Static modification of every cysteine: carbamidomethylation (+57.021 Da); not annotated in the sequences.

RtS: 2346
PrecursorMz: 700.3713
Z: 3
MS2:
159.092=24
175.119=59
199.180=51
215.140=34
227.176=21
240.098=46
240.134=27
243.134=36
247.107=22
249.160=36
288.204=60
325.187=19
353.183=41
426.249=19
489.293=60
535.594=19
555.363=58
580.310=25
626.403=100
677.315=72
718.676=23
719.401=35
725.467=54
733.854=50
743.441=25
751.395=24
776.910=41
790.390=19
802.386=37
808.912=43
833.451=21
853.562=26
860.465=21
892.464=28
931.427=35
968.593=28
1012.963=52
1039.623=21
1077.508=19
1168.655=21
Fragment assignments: 175.119 = y1, 288.204 = y2, 555.363 = y5, 626.403 = y6, 725.467 = y7, 853.562 = y8, 968.593 = y9, 1039.623 = y10, 1168.655 = y11, 751.395 = y13(2+), 808.912 = y14(2+), 931.427 = b7, 719.401 = y13-CH4SO(2+), 776.910 = y14-CH4SO(2+), 240.098 = b2-NH3, 353.183 = b3-NH3, 580.310 = b5-H2O, 199.180 = int. LI-CO, 227.176 = int. LI, 325.187 = int. VAGP, 159.092 = Imm-W
Shortlist: {"QQLIDWM[Oxidation]EADKVAGPLLR": 0.98}
Modified residues: oxidation on M7
Molecular formula: C93H151N25O28S
Theoretical neutral mass: 2098.0881 Da
Precursor error: +1.9 ppm
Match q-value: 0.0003
Precursor neutral mass: 2098.092 Da
Residues the ladder does not order: Q1-I4, W6-M7, G14-L16

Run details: Proteins were cut into peptides with trypsin. Peptides were fragmented with HCD and the spectra were recorded on Q Exactive.